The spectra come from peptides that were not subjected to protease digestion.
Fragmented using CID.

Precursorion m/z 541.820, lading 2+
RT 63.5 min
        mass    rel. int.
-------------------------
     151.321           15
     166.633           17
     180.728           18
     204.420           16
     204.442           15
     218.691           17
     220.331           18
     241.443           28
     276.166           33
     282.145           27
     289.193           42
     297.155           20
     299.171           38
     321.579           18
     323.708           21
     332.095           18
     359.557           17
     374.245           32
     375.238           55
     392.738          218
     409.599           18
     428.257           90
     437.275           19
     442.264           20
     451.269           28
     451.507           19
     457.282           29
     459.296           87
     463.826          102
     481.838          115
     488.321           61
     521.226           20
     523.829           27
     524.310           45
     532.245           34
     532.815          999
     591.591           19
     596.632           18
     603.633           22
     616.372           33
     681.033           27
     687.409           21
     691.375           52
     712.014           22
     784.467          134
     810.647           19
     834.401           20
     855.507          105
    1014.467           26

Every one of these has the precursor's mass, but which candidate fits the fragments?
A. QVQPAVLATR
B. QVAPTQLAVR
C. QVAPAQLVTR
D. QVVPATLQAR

It is C, QVAPAQLVTR.

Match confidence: 0.99
Assignments: y2 (276.166) | b3-NH3 (282.145) | int. PAQ (297.155) | b3 (299.171) | y3 (375.238) | y7++ (392.738) | y8++ (428.257) | int. QLVT (442.264) | y4 (488.321) | parent-H2O++ (532.815) | y5 (616.372) | y6 (687.409) | b7-NH3 (691.375) | y7 (784.467) | y8 (855.507)